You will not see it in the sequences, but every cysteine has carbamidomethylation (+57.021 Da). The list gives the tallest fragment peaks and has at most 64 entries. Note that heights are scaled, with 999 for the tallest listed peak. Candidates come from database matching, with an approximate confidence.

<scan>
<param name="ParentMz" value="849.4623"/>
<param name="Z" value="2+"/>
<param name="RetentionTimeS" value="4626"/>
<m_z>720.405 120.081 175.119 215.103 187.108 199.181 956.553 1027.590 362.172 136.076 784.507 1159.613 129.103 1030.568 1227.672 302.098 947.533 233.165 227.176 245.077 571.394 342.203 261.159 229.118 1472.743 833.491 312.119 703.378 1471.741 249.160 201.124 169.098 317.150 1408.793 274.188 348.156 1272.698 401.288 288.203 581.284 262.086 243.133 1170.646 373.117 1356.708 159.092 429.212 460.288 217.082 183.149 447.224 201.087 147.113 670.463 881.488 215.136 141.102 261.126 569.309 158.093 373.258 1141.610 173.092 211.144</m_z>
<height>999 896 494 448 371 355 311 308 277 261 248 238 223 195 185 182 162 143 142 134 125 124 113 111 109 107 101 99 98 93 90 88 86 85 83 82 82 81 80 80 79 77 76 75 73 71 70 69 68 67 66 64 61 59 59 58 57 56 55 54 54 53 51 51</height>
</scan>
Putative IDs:
  LLDEGE(+14.02)AGDNVGLLLR (90%)
Elemental formula: C73H124N20O26
Calculated monoisotopic mass: 1696.8996 Da
Error: +6.2 ppm
Backbone bonds with an ion: 12 of 15
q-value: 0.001
Measured neutral mass: 1696.910 Da
Annotation: y1-NH3 at 158.093; y1 at 175.119; a2 at 199.181; b2 at 227.176; y2 at 288.203; internal DEG at 302.098; b3 at 342.203; y3 at 401.288; y5 at 571.394; y6 at 670.463; y7 at 784.507; y9 at 956.553; y10 at 1027.590; y11 at 1170.646; y12 at 1227.672; y13 at 1356.708; y14 at 1471.741; y14 13C at 1472.743

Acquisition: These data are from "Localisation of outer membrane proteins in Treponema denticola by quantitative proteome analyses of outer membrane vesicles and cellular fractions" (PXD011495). Species of origin: Treponema denticola ATCC 35405. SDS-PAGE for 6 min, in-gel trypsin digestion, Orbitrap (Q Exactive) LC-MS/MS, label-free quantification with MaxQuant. The sample: strain: ATCC 35405. Protein cleavage by trypsin. Acquisition: HCD on Q Exactive.